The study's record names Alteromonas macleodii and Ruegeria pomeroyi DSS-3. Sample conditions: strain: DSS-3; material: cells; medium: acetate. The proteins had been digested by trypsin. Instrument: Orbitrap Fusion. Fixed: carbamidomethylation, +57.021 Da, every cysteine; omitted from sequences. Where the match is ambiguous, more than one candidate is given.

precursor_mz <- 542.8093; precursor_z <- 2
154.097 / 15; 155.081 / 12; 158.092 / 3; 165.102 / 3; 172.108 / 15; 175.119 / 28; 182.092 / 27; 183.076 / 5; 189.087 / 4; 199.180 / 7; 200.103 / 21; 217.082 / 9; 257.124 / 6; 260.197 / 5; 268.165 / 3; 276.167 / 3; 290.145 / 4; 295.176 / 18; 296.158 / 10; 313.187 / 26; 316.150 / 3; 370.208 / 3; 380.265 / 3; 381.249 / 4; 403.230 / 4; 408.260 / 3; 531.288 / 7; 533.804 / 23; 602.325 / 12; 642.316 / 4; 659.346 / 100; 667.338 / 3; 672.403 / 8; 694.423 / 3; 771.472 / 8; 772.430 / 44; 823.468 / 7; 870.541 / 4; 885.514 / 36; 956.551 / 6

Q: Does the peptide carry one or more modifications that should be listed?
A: No.

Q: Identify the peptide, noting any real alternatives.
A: QALIGAQLDR
Confidence: secure
Other contenders: none close

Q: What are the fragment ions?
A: 175.119 -> y1 | 290.145 -> y2 | 403.230 -> y3 | 531.288 -> y4 | 602.325 -> y5 | 659.346 -> y6 | 772.430 -> y7 | 885.514 -> y8 | 956.551 -> y9 | 200.103 -> b2 | 313.187 -> b3 | 158.092 -> y1-NH3 | 642.316 -> y6-NH3 | 182.092 -> b2-H2O | 183.076 -> b2-NH3 | 295.176 -> b3-H2O | 296.158 -> b3-NH3 | 408.260 -> b4-H2O | 172.108 -> a2 | 533.804 -> p-H2O²⁺ | 257.124 -> int. GAQ | 370.208 -> int. IGAQ

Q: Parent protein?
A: Aminopeptidase N (pepN, Q5LPK7, Ruegeria pomeroyi), residues 820 to 829.

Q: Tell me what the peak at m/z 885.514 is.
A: For m/z 885.514, the assignment is y8: the last 8 residues (LIGAQLDR), charge 1+.